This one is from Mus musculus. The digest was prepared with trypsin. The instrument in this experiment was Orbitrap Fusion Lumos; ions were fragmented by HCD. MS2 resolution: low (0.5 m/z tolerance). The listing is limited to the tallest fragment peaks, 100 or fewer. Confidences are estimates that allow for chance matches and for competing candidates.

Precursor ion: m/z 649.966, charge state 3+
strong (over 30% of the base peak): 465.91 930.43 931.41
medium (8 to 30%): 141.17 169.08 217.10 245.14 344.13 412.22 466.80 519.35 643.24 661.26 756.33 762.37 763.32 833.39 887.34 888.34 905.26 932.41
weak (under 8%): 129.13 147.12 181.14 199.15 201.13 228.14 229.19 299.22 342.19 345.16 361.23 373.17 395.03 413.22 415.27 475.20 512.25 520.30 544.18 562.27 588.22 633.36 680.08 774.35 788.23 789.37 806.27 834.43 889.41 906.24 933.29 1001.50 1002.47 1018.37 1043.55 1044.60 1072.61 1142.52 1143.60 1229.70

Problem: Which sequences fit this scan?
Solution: DEPMDMSVIPAGGEPFQK - 0.99

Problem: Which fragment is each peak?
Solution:
| m/z | ion |
|---|---|
| 465.91 | y9^2 |
| 930.43 | y9 |
| 931.41 | y9 M+1 |
| 762.37 | y7 |
| 519.35 | y4 |
| 833.39 | y8 |
| 217.10 | a2 |
| 245.14 | b2 |
| 887.34 | b8-H2O |
| 905.26 | b8 |
| 763.32 | y7 M+1 |
| 834.43 | y8 M+1 |
| 788.23 | b7-H2O |
| 520.30 | y4 M+1 |
| 806.27 | b7 |
| 147.12 | y1 |
| 129.13 | y1-H2O |
| 906.24 | b8 M+1 |
| 1018.37 | b9 |
| 588.22 | b5 |
| 342.19 | b3 |
| 1043.55 | y10 |
| 1044.60 | y10 M+1 |
| 1229.70 | y12 |
| 1142.52 | y11 |

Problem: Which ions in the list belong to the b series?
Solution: b2, b3, b5, b7, b8 and b9.